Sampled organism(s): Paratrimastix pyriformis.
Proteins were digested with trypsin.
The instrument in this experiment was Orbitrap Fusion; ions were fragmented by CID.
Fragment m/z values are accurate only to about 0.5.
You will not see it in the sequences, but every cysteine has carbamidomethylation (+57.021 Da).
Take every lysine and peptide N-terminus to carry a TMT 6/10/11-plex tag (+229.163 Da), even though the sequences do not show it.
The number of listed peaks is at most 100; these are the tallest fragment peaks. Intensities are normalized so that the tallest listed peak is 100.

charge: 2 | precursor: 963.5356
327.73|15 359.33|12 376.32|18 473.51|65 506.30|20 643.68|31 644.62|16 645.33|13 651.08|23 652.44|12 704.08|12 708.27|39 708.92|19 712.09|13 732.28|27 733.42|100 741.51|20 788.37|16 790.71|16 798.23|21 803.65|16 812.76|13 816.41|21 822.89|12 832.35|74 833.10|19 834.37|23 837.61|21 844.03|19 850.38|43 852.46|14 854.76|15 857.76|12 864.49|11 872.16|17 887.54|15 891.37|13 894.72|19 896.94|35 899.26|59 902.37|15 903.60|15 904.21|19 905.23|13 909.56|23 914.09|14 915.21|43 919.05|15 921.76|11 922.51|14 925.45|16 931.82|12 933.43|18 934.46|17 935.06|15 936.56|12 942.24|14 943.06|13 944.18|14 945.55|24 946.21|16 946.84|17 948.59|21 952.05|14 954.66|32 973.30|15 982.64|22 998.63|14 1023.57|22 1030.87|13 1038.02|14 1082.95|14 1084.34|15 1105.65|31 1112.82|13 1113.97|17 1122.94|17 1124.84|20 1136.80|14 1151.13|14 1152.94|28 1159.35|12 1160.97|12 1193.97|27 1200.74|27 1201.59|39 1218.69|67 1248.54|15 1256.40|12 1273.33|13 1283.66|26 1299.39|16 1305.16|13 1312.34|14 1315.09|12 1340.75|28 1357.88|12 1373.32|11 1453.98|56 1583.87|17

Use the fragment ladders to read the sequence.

For the precursor at m/z 963.5356 in charge state 2+, the neutral mass is 1925.057 Da.

y ladder from the C-terminus, baseline water + proton = 19.018:
y1 376.32: +357.30 = K(+229.16)
y2 473.51: +97.19 = P
y4 643.68: +170.17 = possibly A + V, or G + L/I (order not shown)
y5 790.71: +147.03 = F
y6 903.60: +112.89 = L/I
y? 1218.69: +315.09 = possibly E + W (order not shown)
y? 1583.87: +365.18 = a gap that this step does not resolve
Last y ion to whole peptide (MH+): 342.19 = L/I with the terminal +229.16

b ions, from the N-terminus, starting at a proton (1.007):
b2 506.30: +505.29 = possibly E + F, or E + M(+15.99), or L/I + Y, after taking off the terminal +229.16 (order not shown)
b4 708.27: +201.97 = possibly A + M, or D + S, or T + T (order not shown)
b? 1023.57: +315.30 = possibly E + W (order not shown)
b? 1136.80: +113.23 = L/I
b? 1283.66: +146.86 = F
b? 1340.75: +57.09 = G
b? 1453.98: +113.23 = L/I
From the final b ion to the full peptide (MH+, water subtracted): 454.07 = possibly K(+229.16) + P (order not shown)

The complement of y 1583.87 lies 163.10 from b 506.30: Y

That gives LY(201.97 Da)(315.30 Da)LFGLPK; these steps do not settle the rest. L is written for L/I.

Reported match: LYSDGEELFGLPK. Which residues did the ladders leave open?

The gap of 201.97 is SD, calculated 202.059.
The gap of 315.30 is GEE, calculated 315.107.
Total: 1925.055 Da calculated, 1925.057 Da from the precursor.

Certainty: secure, 99%
Assignments: 376.32 -> y1+ | 473.51 -> y2+ | 643.68 -> y4+ | 790.71 -> y5+ | 903.60 -> y6+ | 1218.69 -> y9+ | 1583.87 -> y12+ | 506.30 -> b2+ | 708.27 -> b4+ | 1023.57 -> b7+ | 1136.80 -> b8+ | 1283.66 -> b9+ | 1340.75 -> b10+ | 1453.98 -> b11+ | 359.33 -> y1-NH3+ | 954.66 -> precursor-H2O++ | 644.62 -> y4+ iso1